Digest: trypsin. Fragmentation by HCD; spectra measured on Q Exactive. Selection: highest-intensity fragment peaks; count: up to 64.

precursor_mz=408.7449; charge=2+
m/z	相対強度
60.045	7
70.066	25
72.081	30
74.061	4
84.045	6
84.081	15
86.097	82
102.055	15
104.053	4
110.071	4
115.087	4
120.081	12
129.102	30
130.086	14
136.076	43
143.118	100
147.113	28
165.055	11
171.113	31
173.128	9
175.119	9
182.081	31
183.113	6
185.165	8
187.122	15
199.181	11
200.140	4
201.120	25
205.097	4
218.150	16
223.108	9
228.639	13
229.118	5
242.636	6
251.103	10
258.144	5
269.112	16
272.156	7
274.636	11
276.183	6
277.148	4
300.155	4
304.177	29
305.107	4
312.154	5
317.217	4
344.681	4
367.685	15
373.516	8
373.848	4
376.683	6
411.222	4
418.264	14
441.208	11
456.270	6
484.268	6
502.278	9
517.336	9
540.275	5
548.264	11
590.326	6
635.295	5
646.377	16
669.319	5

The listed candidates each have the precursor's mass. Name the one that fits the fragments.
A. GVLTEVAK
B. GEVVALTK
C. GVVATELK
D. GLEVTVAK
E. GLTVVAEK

D; GLEVTVAK. Counting the matched b and y ions gives 3 for A, 1 for B, 1 for C, 8 for D and 4 for E.

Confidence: secure, 99%
Fragment annotation: V immonium (72.081); T immonium (74.061); E-H2O immonium (84.045); K-NH3 immonium (84.081); L/I immonium (86.097); E immonium (102.055); y1-H2O (129.102); y1-NH3 (130.086); a2 (143.118); y1 (147.113); b2 (171.113); y2-H2O (200.140); y2-NH3 (201.120); y2 (218.150); EV internal (229.118); b3 (300.155); y3 (317.217); y4 (418.264); y5 (517.336); y6 (646.377)